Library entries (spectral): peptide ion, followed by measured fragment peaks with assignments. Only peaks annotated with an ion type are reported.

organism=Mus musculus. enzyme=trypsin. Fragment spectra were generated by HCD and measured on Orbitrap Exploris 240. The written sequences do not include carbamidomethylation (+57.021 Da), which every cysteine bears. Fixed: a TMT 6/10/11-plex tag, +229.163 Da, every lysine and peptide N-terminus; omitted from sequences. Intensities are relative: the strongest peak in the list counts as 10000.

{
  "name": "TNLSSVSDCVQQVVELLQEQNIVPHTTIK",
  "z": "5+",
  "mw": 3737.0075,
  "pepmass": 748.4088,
  "ms2": [[110.07,706,"H immonium"],[133.04,1230,"C(cam) immonium"],[228.13,944,"internal NL"],[229.12,1171,"internal VE"],[230.17,887,"tag ion"],[235.12,1416,"internal PH"],[239.11,467,"internal HT"],[240.10,591,"internal QE-H2O"],[243.11,614,"internal QN"],[257.12,870,"internal QQ"],[258.11,692,"internal QE"],[276.07,492,"internal DC"],[327.20,558,"internal QVV"],[328.19,539,"internal VVE"],[342.20,743,"internal VEL"],[356.19,1538,"internal VQQ"],[363.10,748,"internal SDC"],[372.15,630,"internal EQN"],[376.28,1840,"y1"],[405.76,1026,"y5-H2O^2"],[414.76,984,"y5^2"],[445.26,2581,"b2"],[454.28,922,"y6-H2O^2"],[462.16,507,"internal VSDC"],[463.29,3345,"y6^2"],[489.36,864,"y2"],[512.82,888,"y7^2"],[558.34,2069,"b3"],[590.41,1741,"y3"],[626.38,989,"y9^2"],[627.37,565,"b4-H2O"],[645.38,2087,"b4"],[673.44,574,"y4-H2O"],[681.91,540,"y10-NH3^2"],[690.41,684,"y10^2"],[691.45,2212,"y4"],[704.42,560,"a5"],[714.40,4141,"b5-H2O"],[732.41,4390,"b5"],[754.93,1194,"y11^2"],[803.48,446,"a6"],[810.46,1201,"y12-NH3^2"],[813.47,542,"b6-H2O"],[818.96,566,"y12^2"],[819.47,756,"y12^2 M+1"],[828.51,959,"y5"],[831.48,3293,"b6"],[875.51,950,"y13^2"],[907.56,468,"y6-H2O"],[918.51,773,"b7"],[925.57,10000,"y6"],[996.57,392,"y15^2"],[1024.63,1656,"y7"],[1033.54,1100,"b8"],[1046.11,548,"y16^2"],[1193.57,787,"b9"],[1292.64,1047,"b10"]]
}
Chance of being right: 99%